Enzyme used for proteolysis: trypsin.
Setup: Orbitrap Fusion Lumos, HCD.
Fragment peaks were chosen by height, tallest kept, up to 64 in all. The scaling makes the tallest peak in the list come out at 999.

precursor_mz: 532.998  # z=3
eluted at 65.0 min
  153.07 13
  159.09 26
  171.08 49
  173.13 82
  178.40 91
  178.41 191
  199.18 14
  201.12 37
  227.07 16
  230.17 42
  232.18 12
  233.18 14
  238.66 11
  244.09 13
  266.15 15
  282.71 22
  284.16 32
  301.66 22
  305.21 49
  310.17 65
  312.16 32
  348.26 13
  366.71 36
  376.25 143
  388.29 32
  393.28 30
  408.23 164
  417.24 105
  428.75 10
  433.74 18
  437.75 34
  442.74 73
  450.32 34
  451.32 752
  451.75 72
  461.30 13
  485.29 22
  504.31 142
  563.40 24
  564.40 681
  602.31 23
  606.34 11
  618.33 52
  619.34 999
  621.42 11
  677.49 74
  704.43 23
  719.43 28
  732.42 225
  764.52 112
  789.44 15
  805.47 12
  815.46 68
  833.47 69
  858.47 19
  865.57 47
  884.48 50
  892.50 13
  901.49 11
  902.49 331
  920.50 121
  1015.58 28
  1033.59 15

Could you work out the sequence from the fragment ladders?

Taking the precursor at m/z 532.998 with its charge of 3+, we get a neutral mass of 1595.972 Da.

Take water plus a proton (19.018) as the start and read the y series from the C-terminus:
y1 451.32: +432.30 = K(+304.21)
y2 564.40: +113.08 = L/I
y3 677.49: +113.09 = L/I
y4 764.52: +87.03 = S
y5 865.57: +101.05 = T
Last y ion to MH+: 731.41 = a gap, left open

Starting from a proton (1.007), the b series reads from the N-terminus:
b1 376.25: +375.24 = A with the terminal +304.21
b2 504.31: +128.06 = Q
b3 619.34: +115.03 = D
b4 732.42: +113.08 = L/I
b5 833.47: +101.05 = T
b6 920.50: +87.03 = S
b7 1033.59: +113.09 = L/I
Mass difference, last b ion to MH+ minus H2O: 545.38 = a gap (could be K(+304.21) + L/I, in either order)

The match is [TMTpro]-AQDLTSLLK[TMTpro] (calculated mass 1595.974 Da). The mass differences alone cannot distinguish L from I.

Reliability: 99%
Peak assignments:
- internal SL-28, 173.13
- internal SL, 201.12
- internal QD, 244.09
- y2(2+), 282.71
- whole tag, 305.21
- a1, 348.26
- b1, 376.25
- y1, 451.32
- b2, 504.31
- y2, 564.40
- b3-17, 602.31
- b3, 619.34
- y3, 677.49
- a4, 704.43
- b4, 732.42
- y4, 764.52
- a5, 805.47
- b5-18, 815.46
- b5, 833.47
- y5, 865.57
- a6, 892.50
- b6-18, 902.49
- b6, 920.50
- b7-18, 1015.58
- b7, 1033.59